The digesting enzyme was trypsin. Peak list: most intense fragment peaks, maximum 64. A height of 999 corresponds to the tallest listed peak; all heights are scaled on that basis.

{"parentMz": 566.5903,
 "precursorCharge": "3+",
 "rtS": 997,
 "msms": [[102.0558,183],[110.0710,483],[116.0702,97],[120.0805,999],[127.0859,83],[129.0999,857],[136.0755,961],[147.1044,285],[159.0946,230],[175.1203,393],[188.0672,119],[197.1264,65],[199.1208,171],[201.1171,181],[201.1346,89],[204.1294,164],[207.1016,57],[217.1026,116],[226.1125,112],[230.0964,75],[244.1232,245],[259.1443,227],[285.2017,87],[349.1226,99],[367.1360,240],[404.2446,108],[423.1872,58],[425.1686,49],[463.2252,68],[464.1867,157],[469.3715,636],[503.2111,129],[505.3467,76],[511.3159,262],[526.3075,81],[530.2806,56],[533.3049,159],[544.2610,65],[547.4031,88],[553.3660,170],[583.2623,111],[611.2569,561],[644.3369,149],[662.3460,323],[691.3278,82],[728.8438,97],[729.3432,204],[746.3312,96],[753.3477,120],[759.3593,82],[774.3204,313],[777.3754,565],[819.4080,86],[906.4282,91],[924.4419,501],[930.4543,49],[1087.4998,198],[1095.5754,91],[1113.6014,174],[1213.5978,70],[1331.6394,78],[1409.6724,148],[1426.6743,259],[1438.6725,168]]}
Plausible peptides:
  HNDPFYFDEETKR (99%)
PTMs: none
Molecular formula: C76H104N20O25
Share of listed intensity explained: 51%
Bond coverage: 8 of 12
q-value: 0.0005
Neutral mass: 1696.749 Da
Order not shown by the fragments: H1-D3, E10-K12
Labelled peaks:
120.0805 immonium F
136.0755 immonium Y
777.3754 y6
611.2569 b5
924.4419 y7
110.0710 immonium H
175.1203 y1
662.3460 y5
774.3204 b6
367.1360 b3
1087.4998 y8
102.0558 immonium E
533.3049 y4
464.1867 b4
644.3369 y5-H2O
583.2623 a5
349.1226 b3-H2O
906.4282 y7-H2O
285.2017 y2-H2O
759.3593 y6-H2O
1331.6394 y10
544.2610 y8^2